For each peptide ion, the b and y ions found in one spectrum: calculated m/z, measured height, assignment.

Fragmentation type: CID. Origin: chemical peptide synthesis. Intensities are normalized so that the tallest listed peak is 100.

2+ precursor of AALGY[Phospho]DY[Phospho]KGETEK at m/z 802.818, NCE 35
276.1554	3	y2
313.1870	2	b4
377.2031	11	y3
467.6995	5	y7²⁺
521.6877	1	b8²⁺
525.2130	2	y8²⁺
550.1985	2	b9²⁺
556.2167	6	b5
563.2672	23	y5
614.7198	3	b10²⁺
646.7278	8	y9²⁺
665.2437	1	b11²⁺
671.2437	14	b6
675.2385	94	y10²⁺
691.3621	11	y6
729.7650	6	b12²⁺
731.7806	100	y11²⁺
767.2991	32	y12²⁺
914.2733	7	b7
934.3918	23	y7
1042.3683	12	b8
1049.4187	18	y8
1099.3898	3	b9
1228.4324	21	b10
1292.4484	6	y9
1329.4800	4	b11
1349.4698	18	y10
1458.5226	13	b12
1462.5538	2	y11

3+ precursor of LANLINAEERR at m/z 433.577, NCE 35
185.1284	7	b2
299.1714	2	b3
331.2201	1	y2
387.6963	4	y6²⁺
412.2554	3	b4
444.2383	18	y7²⁺
500.7803	11	y8²⁺
557.8018	100	y9²⁺
593.3204	28	y10²⁺

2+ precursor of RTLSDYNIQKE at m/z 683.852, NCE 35
258.1561	1	b2
276.1554	14	y2
371.2401	3	b3
397.7058	2	y6²⁺
404.2140	5	y3
425.7063	2	b7²⁺
458.2722	4	b4
482.2484	7	b8²⁺
517.2980	5	y4
546.2776	2	b9²⁺
555.2773	2	y9²⁺
573.2991	53	b5
610.3251	6	b10²⁺
631.3409	6	y5
736.3624	12	b6
794.4043	36	y6
850.4053	36	b7
909.4312	1	y7
963.4894	64	b8
996.4633	1	y8
1091.5480	100	b9
1109.5474	2	y9
1210.5950	2	y10
1219.6429	3	b10

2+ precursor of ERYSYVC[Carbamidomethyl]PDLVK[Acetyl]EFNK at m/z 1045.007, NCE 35
408.2242	25	y3
449.2143	1	b3
517.7795	1	y8²⁺
536.2463	5	b4
537.2667	24	y4
585.7479	1	b9²⁺
642.2899	2	b10²⁺
695.8554	2	y11²⁺
699.3097	16	b5
707.3723	55	y5
776.8768	6	b12²⁺
777.3871	2	y12²⁺
798.3781	67	b6
806.4407	28	y6
820.9031	2	y13²⁺
841.3981	14	b13²⁺
902.4348	4	y14²⁺
914.9324	3	b14²⁺
919.5247	84	y7
958.4088	85	b7
971.9538	6	b15²⁺
980.4853	60	y15²⁺
1034.5516	6	y8
1055.4615	2	b8
1131.6045	67	y9
1170.4884	100	b9
1283.5725	34	b10
1291.6351	54	y10
1382.6409	64	b11
1390.7035	7	y11
1552.7465	39	b12
1553.7668	39	y12
1640.7988	4	y13
1681.7891	34	b13
1803.8622	4	y14
1828.8574	22	b14
1942.9004	2	b15

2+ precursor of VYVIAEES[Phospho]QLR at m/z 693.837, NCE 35
263.1390	38	b2
288.2030	11	y2
362.2074	54	b3
416.2616	10	y3
456.6948	1	y7²⁺
475.2915	23	b4
513.2368	14	y8²⁺
546.3286	22	b5
562.7710	28	y9²⁺
583.2599	23	y4
644.3027	19	y10²⁺
675.3712	55	b6
712.3026	15	y5
804.4138	18	b7
841.3452	16	y6
912.3823	100	y7
971.4122	1	b8
1025.4663	57	y8
1099.4707	3	b9
1124.5348	22	y9
1212.5548	19	b10

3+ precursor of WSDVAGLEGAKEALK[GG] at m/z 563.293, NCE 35
261.1557	60	y1
274.1186	11	b2
374.2398	23	y2
387.2294	3	y6²⁺
389.1456	6	b3
415.7402	9	y7²⁺
445.2769	5	y3
480.2614	9	y8²⁺
488.2140	7	b4
536.8035	13	y9²⁺
565.3142	2	y10²⁺
574.3195	4	y4
600.8328	36	y11²⁺
616.2725	3	b6
622.3013	6	b12²⁺
650.3670	17	y12²⁺
657.8199	12	b13²⁺
702.4145	8	y5
707.8804	100	y13²⁺
714.3619	26	b14²⁺
729.3566	8	b7
751.3965	61	y14²⁺
773.4516	3	y6
830.4730	15	y7
858.3992	2	b8
915.4207	1	b9
959.5156	5	y8
986.4578	2	b10
1129.6212	1	y10

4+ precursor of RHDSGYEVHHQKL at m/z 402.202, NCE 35
132.1019	3	y1
147.5873	11	b2²⁺
205.1008	28	b3²⁺
239.4419	6	b6³⁺
248.6168	31	b4²⁺
254.4854	5	y6³⁺
260.1969	5	y2
263.1608	26	y4²⁺
277.1275	9	b5²⁺
294.1673	18	b2
315.4789	8	b8³⁺
331.6903	8	y5²⁺
351.8541	11	y8³⁺
358.6592	8	b6²⁺
361.1652	18	b9³⁺
370.8612	8	y9³⁺
381.2245	54	y6²⁺
388.2554	9	y3
406.8515	3	b10³⁺
409.1942	11	b3
423.1805	40	b7²⁺
438.2142	5	y11³⁺
445.7458	14	y7²⁺
449.5377	6	b11³⁺
472.7147	8	b8²⁺
483.9005	8	y12³⁺
492.2360	100	b12³⁺
496.2263	3	b4
525.3143	23	y4
527.2775	26	y8²⁺
541.2441	15	b9²⁺
553.2477	9	b5
555.7881	63	y9²⁺
599.3042	48	y10²⁺
609.7736	6	b10²⁺
656.8177	8	y11²⁺
662.3733	3	y5
673.8029	5	b11²⁺
716.3110	5	b6
845.3536	6	b7
944.4221	3	b8

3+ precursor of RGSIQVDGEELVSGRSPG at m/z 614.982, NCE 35
260.1241	6	y3
330.1772	2	y7²⁺
386.7192	1	y8²⁺
416.2252	4	y4
471.7356	2	b9²⁺
473.2467	29	y5
515.7618	1	y10²⁺
536.2569	10	b10²⁺
542.3045	6	b5
544.2725	3	y11²⁺
560.2787	30	y6
592.7990	17	b11²⁺
601.7860	2	y12²⁺
641.3729	4	b6
642.3331	25	b12²⁺
659.3471	11	y7
685.8492	51	b13²⁺
714.3599	2	b14²⁺
756.3999	2	b7
772.4312	2	y8
792.4105	51	b15²⁺
813.4213	1	b8
815.4076	3	y16²⁺
835.9265	100	b16²⁺
1071.5065	4	b10
1184.5906	3	b11

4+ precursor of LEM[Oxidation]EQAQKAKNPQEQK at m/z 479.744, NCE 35
243.1339	10	b2
275.1714	3	y2
315.1663	3	y5²⁺
357.5366	1	y9³⁺
390.1693	2	b3
400.2228	2	y10³⁺
429.8836	1	b11³⁺
462.2345	8	b12³⁺
466.5880	10	y12³⁺
504.9207	2	b13³⁺
509.6022	3	y13³⁺
519.2119	3	b4
523.2527	2	b9²⁺
532.2725	2	y4
535.8013	16	y9²⁺
547.9349	7	b14³⁺
558.6140	100	y14³⁺
587.3002	2	b10²⁺
590.6211	5	b15³⁺
599.8306	8	y10²⁺
601.6282	8	y15³⁺
629.3253	6	y5
635.3491	9	y11²⁺
644.3217	6	b11²⁺
647.2705	5	b5
699.3784	6	y12²⁺
718.3076	2	b6
763.8997	5	y13²⁺

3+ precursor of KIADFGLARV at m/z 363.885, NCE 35
118.0863	1	y1
173.1159	2	y3²⁺
229.6579	26	y4²⁺
242.1863	1	b2
258.1686	22	y5²⁺
274.1874	14	y2
288.1630	3	b5²⁺
313.2234	1	b3
316.6738	37	b6²⁺
331.7029	5	y6²⁺
345.2245	100	y3
373.2158	57	b7²⁺
408.7343	11	b8²⁺
424.7349	2	y8²⁺
428.2504	12	b4
458.3085	31	y4
481.2769	2	y9²⁺
486.7849	13	b9²⁺
515.3300	15	y5
575.3188	20	b5
632.3402	50	b6
745.4243	2	b7

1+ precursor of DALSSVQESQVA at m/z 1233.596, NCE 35
573.2878	1	b6
661.3151	3	y6
701.3464	3	b7
830.3890	8	b8
917.4211	5	b9
934.4476	2	y9
1045.4796	19	b10
1047.5317	3	y10
1144.5481	100	b11